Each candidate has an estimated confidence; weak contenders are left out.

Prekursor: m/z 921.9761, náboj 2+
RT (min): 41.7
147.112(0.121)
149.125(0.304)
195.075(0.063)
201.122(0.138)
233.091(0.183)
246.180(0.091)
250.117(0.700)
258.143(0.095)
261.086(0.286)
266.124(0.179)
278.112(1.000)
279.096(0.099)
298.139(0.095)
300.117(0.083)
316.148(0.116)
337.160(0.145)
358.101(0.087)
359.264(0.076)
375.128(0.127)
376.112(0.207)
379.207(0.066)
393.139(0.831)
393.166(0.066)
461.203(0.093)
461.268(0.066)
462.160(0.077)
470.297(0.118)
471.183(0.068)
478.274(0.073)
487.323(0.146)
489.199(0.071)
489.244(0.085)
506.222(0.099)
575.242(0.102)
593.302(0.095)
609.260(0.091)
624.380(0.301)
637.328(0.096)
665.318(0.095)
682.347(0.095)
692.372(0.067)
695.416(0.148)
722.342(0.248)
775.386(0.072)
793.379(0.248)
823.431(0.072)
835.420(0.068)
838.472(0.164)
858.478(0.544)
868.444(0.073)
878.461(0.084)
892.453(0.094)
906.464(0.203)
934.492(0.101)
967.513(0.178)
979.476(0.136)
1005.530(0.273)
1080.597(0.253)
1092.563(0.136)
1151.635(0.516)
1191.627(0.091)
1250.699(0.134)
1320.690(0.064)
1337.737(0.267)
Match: NYDLSVALEE[Methyl]AHQLVK, 0.85
PTMs: methylation on E10; Error: -8.0 ppm; Bonds covered: 14 of 15; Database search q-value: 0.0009; From protein: Guanylate kinase (gmk, A5FLY8); Species: Flavobacterium johnsoniae
Matched peaks: 147.112 [y1], 246.180 [y2], 359.264 [y3], 487.323 [y4], 624.380 [y5], 695.416 [y6], 838.472 [y7], 967.513 [y8], 1080.597 [y9], 1151.635 [y10], 1250.699 [y11], 1337.737 [y12], 278.112 [b2], 393.139 [b3], 506.222 [b4], 470.297 [y4-NH3], 261.086 [b2-NH3], 375.128 [b3-H2O], 376.112 [b3-NH3], 489.199 [b4-NH3], 575.242 [b5-H2O], 250.117 [a2], 201.122 [LS internal], 258.143 [SVA internal], 266.124 [HQ internal], 279.096 [YD internal], 298.139 [DLS-H2O internal], 316.148 [DLS internal], 337.160 [AHQ internal], 379.207 [HQL internal], 478.274 [HQLV internal]

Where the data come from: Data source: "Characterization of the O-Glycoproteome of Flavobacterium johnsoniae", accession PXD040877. Sample from Flavobacterium johnsoniae UW101. Experimental condition: strain: UW101; material: soluble fraction; extract: SDS-PAGE gel bands, trypsin digest. Proteolytic enzyme: trypsin. Acquisition instrument: Orbitrap Fusion Lumos.